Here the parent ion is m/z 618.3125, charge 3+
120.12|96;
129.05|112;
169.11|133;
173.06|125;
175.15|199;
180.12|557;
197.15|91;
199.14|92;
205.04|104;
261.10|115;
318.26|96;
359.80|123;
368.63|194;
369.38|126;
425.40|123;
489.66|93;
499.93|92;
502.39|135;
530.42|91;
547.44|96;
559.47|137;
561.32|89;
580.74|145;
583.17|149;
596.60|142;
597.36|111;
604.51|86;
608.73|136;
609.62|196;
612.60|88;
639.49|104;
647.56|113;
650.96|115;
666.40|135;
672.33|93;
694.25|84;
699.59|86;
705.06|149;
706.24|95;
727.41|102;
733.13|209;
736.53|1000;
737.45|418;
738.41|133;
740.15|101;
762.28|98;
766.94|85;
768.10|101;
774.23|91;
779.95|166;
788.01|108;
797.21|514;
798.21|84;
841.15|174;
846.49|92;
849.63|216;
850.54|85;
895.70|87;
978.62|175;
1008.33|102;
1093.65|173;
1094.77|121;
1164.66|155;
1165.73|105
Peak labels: 175.15 [y1], 261.10 [b2], 318.26 [b3], 425.40 [y7++], 502.39 [y4], 547.44 [y9++], 559.47 [b11++], 583.17 [y10++], 612.60 [precursor-H2O+++], 639.49 [y5], 647.56 [y11++], 672.33 [b7-NH3], 733.13 [y13++], 736.53 [y6], 737.45 [y6 isotope], 797.21 [y15++], 849.63 [y7], 850.54 [y7 isotope], 978.62 [y8], 1093.65 [y9], 1094.77 [y9 isotope], 1164.66 [y10], 1165.73 [y10 isotope]
Call: IM[+15.9949]GAGNEADELPHTLLR
Est. probability: 0.99
Theoretical neutral mass: 1851.9149 Da; Mass error: +0.4 ppm; Explained intensity: 47%; Bond coverage: 12 of 16; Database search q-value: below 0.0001; Neutral mass: 1851.916 Da

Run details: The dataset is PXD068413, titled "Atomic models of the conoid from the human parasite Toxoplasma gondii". The sample was sourced from Toxoplasma gondii. Proteolysis: trypsin. Acquired on Orbitrap Eclipse. Fragment masses are of low resolution, good to about 0.5 m/z.